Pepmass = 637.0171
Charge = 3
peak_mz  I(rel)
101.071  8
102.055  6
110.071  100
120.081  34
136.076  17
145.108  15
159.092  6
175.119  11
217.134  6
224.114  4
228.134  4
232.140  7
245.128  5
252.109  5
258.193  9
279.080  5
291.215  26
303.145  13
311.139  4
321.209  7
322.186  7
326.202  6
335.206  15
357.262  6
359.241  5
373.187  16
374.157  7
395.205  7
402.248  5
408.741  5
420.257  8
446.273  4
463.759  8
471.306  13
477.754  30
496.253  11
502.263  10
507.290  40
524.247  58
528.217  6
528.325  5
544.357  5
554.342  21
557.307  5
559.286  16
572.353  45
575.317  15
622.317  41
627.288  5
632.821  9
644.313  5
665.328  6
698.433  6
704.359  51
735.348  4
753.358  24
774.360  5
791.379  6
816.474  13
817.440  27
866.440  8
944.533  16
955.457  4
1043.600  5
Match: [iTRAQ4plex]-IVNTPFQVLMN[Deamidated]SEK[iTRAQ4plex] (99%)
Molecular formula: C80[13C]6H141N19[15N]2O25S
Calculated monoisotopic mass: 1908.0270 Da
Precursor error: +1.3 ppm
Share of listed intensity explained: 42%
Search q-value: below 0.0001
Protein: Transmembrane 9 superfamily member 4 (Tm9sf4, Q8BH24)
Residues: 85-98
Taxon: Mus musculus
Precursor neutral mass: 1908.029 Da
Stretches of unproven order: P5-F6
Marked peaks:
101.071  immonium Q
102.055  immonium E
120.081  immonium F
145.108  intact tag
258.193  b1
291.215  y1
303.145  y4-NH3 2+
357.262  b2
373.187  int PFQ
402.248  y2-H2O
420.257  y2
471.306  b3
507.290  y3
544.357  a4
554.342  b4-H2O
572.353  b4
622.317  y4
735.348  y5-H2O
753.358  y5
816.474  b6
866.440  y6
944.533  b7
1043.600  b8

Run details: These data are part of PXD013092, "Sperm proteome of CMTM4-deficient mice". Origin (species): Mus musculus. For digestion, trypsin was used. MS used: Q Exactive.